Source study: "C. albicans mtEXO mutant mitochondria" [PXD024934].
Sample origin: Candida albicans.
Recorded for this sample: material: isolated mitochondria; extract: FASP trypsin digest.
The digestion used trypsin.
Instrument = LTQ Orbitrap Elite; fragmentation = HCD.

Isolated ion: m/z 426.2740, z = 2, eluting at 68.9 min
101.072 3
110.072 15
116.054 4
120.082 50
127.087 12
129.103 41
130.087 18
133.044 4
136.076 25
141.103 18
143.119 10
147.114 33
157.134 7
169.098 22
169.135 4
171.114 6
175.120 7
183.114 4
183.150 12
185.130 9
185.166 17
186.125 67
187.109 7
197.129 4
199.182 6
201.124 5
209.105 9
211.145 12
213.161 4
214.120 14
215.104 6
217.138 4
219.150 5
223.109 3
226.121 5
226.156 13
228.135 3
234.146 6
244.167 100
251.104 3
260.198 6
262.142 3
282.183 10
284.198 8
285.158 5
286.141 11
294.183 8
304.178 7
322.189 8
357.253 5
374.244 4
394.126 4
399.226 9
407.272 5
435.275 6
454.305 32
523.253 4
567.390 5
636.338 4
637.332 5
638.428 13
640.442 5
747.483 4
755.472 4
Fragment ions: 147.114 -> y1; 244.167 -> y2; 357.253 -> y3; 454.305 -> y4; 567.390 -> y5; 284.198 -> y5++; 638.428 -> y6; 214.120 -> b2; 285.158 -> b3; 129.103 -> y1-H2O; 130.087 -> y1-NH3; 226.156 -> y2-H2O; 186.125 -> a2; 282.183 -> int. AIP
Candidates:
  NVAIPLPK (prob. 0.99)
Molecular formula: C40H70N10O10
Calculated monoisotopic mass: 850.5276 Da
Backbone bonds with an ion: 6 of 7
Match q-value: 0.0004
Protein: Uncharacterized protein (CAALFM_C502590CA, A0A1D8PNG7)
Taxon: Candida albicans
Neutral mass: 850.533 Da